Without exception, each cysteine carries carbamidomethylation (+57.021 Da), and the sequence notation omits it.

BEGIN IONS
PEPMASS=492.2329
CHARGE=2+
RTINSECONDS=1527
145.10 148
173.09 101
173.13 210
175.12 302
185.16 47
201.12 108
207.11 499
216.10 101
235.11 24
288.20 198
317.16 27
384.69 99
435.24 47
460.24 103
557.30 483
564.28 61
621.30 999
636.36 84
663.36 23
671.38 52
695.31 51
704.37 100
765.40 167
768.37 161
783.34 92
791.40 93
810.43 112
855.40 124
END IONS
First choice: GASFGEM[Oxidation]LR
Est. probability: 99%
Calculated monoisotopic mass: 982.4542 Da | Precursor neutral mass: 982.451 Da
Peak identities: y(5) at 621.30, internal-SF-CO at 207.11, y(5)-CH4SO at 557.30, y(1) at 175.12, y(2) at 288.20, y(6) at 768.37, y(7) at 855.40, b(3) at 216.10, y(6)-CH4SO at 704.37, y(6)²⁺ at 384.69, y(7)-CH4SO at 791.40, y(4) at 564.28, y(3) at 435.24, internal-SF at 235.11

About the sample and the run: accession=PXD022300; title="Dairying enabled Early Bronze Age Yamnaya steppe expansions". Recorded for this sample: organism: Homo sapiens; material: dental calculus (ancient). Cleavage enzyme: trypsin. For these measurements the instrument was Q Exactive HF.